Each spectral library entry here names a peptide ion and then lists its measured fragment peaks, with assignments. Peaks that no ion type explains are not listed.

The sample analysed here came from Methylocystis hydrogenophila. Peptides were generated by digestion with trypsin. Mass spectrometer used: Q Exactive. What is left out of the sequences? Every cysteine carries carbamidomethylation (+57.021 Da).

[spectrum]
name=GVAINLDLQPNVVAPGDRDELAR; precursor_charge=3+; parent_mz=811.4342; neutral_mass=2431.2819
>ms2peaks
m/z 175.119, Int. 89 (y1) | m/z 185.128, Int. 69 (internal-AI) | m/z 228.134, Int. 623 (b3)
m/z 299.173, Int. 85 (internal-AIN) | m/z 313.224, Int. 79 (a4) | m/z 341.216, Int. 76 (b4)
m/z 343.161, Int. 59 (internal-NLD) | m/z 410.240, Int. 75 (internal-PNVV) | m/z 438.233, Int. 144 (b5-NH3)
m/z 488.283, Int. 116 (y4) | m/z 514.760, Int. 59 (y9++) | m/z 550.276, Int. 57 (y10++)
m/z 551.323, Int. 56 (b6-NH3) | m/z 754.895, Int. 999 (y14++) | m/z 759.411, Int. 63 (y6)
m/z 818.924, Int. 290 (y15++) | m/z 875.467, Int. 605 (y16++) | m/z 932.980, Int. 743 (y17++)
m/z 989.522, Int. 402 (y18++) | m/z 1038.035, Int. 110 (y19-NH3++) | m/z 1046.545, Int. 835 (y19++)
m/z 1103.087, Int. 145 (y20++) | m/z 1138.604, Int. 84 (y21++)
Certainty: 99%